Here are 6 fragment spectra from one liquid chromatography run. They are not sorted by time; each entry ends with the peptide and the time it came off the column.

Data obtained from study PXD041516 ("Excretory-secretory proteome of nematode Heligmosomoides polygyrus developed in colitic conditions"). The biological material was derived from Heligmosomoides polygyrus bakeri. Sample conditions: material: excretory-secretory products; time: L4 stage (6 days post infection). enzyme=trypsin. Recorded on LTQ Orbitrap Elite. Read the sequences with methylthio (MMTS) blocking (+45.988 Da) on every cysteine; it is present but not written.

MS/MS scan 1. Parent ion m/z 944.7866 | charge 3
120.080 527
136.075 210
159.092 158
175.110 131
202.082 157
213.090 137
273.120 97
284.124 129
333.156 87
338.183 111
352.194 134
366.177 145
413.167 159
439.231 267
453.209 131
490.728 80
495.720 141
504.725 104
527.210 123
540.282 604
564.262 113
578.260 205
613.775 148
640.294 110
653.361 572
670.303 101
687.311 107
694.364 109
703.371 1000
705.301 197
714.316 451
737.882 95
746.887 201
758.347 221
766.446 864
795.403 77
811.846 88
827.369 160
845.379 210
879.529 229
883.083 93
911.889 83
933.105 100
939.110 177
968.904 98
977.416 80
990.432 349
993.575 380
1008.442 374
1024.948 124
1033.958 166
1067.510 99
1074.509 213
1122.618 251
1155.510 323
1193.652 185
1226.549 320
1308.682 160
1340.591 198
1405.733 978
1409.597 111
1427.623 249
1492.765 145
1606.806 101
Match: ESVHSFASYFANSPDAENILLTTYR
Match confidence: 98%
Marked peaks: 120.080 is Imm-F; 136.075 is Imm-Y; 202.082 is int(NS); 273.120 is int(ANS); 284.124 is int(PDA); 333.156 is int(FAN); 338.183 is y2; 413.167 is int(PDAE); 439.231 is y3; 453.209 is b4; 495.720 is b9-18(2+); 504.725 is b9(2+); 527.210 is int(PDAEN); 540.282 is y4; 578.260 is b10(2+); 613.775 is b11(2+); 640.294 is int(PDAENI); 653.361 is y5; 687.311 is b6; 694.364 is y12-18(2+); 703.371 is y12(2+); 714.316 is b13(2+); 737.882 is y13-18(2+); 746.887 is y13(2+); 758.347 is b7; 766.446 is y6; 811.846 is b15-17(2+); 827.369 is b8-18; 845.379 is b8; 879.529 is y7; 911.889 is b17-17(2+); 939.110 is precursor-17(3+); 968.904 is b18-17(2+); 977.416 is b18(2+); 990.432 is b9-18; 993.575 is y8; 1008.442 is b9; 1024.948 is b19-18(2+); 1033.958 is b19(2+); 1122.618 is y9; 1155.510 is b10; 1193.652 is y10; 1226.549 is b11; 1308.682 is y11; 1340.591 is b12; 1405.733 is y12; 1427.623 is b13; 1492.765 is y13; 1606.806 is y14
RT (min): 134.9

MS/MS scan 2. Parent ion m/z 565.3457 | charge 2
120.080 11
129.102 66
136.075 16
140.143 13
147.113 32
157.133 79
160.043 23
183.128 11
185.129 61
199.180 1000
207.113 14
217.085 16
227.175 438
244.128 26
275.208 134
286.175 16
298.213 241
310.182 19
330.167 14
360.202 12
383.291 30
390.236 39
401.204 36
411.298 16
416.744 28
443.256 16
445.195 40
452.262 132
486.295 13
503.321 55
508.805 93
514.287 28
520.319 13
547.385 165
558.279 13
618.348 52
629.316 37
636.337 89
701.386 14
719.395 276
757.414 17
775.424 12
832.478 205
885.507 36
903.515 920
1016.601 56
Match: LIAITDLDKK
Match confidence: 99%
Marked peaks: 129.102 is y1-18; 147.113 is y1; 157.133 is int(IA-28); 185.129 is int(IA); 199.180 is a2; 217.085 is int(TD); 227.175 is b2; 244.128 is int(DK); 275.208 is y2; 286.175 is int(AIT); 298.213 is b3; 330.167 is int(ITD); 360.202 is y6(2+); 390.236 is y3; 401.204 is int(AITD); 411.298 is b4; 416.744 is y7(2+); 443.256 is y8-18(2+); 445.195 is int(TDLD); 452.262 is y8(2+); 486.295 is y4-17; 503.321 is y4; 508.805 is y9(2+); 618.348 is y5; 701.386 is y6-18; 719.395 is y6; 832.478 is y7; 885.507 is y8-18; 903.515 is y8; 1016.601 is y9
RT (min): 78.7

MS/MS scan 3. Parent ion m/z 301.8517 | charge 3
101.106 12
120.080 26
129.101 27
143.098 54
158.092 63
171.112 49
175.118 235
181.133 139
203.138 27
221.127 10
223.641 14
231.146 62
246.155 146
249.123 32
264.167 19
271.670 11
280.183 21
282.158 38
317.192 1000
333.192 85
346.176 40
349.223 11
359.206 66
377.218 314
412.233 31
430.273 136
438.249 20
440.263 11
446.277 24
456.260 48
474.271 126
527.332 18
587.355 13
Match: KTFPIAAR
Match confidence: 99%
Marked peaks: 101.106 is a1; 120.080 is Imm-F; 158.092 is y1-17; 175.118 is y1; 221.127 is int(TF-28); 246.155 is y2; 249.123 is int(TF); 264.167 is y5(2+); 317.192 is y3; 346.176 is int(TFP); 349.223 is a3; 359.206 is b3-18; 377.218 is b3; 430.273 is y4; 446.277 is a4; 456.260 is b4-18; 474.271 is b4; 527.332 is y5; 587.355 is b5
RT (min): 43.1

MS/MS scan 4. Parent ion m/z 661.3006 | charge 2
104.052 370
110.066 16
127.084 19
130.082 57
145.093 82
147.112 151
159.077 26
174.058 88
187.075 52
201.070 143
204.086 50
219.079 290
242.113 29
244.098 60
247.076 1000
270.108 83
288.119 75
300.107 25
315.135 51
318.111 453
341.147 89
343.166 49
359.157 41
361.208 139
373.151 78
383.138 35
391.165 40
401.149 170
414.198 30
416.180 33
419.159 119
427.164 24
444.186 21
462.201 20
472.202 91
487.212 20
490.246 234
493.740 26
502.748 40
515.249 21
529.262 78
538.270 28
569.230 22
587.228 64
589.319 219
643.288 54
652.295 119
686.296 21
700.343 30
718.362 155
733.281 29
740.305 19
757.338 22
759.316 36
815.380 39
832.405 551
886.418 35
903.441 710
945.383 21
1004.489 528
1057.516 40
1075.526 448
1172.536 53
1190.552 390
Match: MDATANEVEDVK
Match confidence: 99%
Marked peaks: 104.052 is Imm-M; 147.112 is y1; 219.079 is a2; 247.076 is b2; 270.108 is int(DAT-18); 288.119 is int(DAT); 318.111 is b3; 359.157 is int(DATA); 361.208 is y3; 391.165 is a4; 401.149 is b4-18; 414.198 is int(ANEV); 416.180 is int(TANE); 419.159 is b4; 472.202 is int(NEVE); 490.246 is y4; 493.740 is y9-18(2+); 502.748 is y9(2+); 529.262 is y10-18(2+); 538.270 is y10(2+); 589.319 is y5; 652.295 is precursor-18(2+); 718.362 is y6; 733.281 is b7; 815.380 is y7-17; 832.405 is y7; 886.418 is y8-17; 903.441 is y8; 1004.489 is y9; 1057.516 is y10-18; 1075.526 is y10; 1172.536 is y11-18; 1190.552 is y11
RT (min): 48.9

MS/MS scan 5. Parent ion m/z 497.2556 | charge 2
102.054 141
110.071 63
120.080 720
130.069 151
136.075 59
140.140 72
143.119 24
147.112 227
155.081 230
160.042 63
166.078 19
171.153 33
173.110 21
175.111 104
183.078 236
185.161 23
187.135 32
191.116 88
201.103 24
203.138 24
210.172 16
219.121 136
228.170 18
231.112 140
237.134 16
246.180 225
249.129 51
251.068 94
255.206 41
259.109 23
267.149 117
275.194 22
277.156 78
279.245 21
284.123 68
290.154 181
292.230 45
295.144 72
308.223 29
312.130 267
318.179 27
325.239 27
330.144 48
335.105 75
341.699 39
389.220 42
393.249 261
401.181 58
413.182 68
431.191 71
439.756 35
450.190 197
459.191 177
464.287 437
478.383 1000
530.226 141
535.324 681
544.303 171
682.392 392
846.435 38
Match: (-17.03)-QAEFAAFVK
Match confidence: 99%
Marked peaks: 102.054 is Imm-E; 120.080 is Imm-F; 147.112 is y1; 155.081 is a2; 183.078 is b2; 228.170 is y2-18; 246.180 is y2; 284.123 is a3; 318.179 is int(AFV); 341.699 is y6(2+); 389.220 is int(AAFV); 393.249 is y3; 431.191 is a4; 459.191 is b4; 464.287 is y4; 530.226 is b5; 535.324 is y5; 682.392 is y6
RT (min): 113.0

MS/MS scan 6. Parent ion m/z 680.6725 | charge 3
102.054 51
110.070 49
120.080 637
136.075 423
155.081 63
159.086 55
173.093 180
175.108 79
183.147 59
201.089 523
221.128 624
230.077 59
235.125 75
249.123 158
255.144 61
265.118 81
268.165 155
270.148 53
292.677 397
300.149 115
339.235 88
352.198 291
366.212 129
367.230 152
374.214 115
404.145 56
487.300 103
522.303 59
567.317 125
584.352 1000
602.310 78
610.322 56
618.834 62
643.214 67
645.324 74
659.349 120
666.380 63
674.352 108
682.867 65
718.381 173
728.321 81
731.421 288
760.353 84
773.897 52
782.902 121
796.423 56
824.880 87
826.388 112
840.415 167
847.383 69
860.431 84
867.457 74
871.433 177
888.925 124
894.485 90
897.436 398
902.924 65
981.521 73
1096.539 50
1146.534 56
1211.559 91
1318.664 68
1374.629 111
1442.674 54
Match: AEVPGLVYDDSYFPLAQR
Match confidence: 99%
Marked peaks: 102.054 is Imm-E; 120.080 is Imm-F; 136.075 is Imm-Y; 155.081 is int(PG); 173.093 is a2; 201.089 is b2; 268.165 is int(PGL); 292.677 is y5(2+); 366.212 is y6(2+); 374.214 is y3; 487.300 is y4; 567.317 is b6; 584.352 is y5; 645.324 is int(PGLVYD); 666.380 is b7; 731.421 is y6; 894.485 is y7; 981.521 is y8; 1096.539 is y9; 1146.534 is b11; 1211.559 is y10; 1374.629 is y11
RT (min): 127.7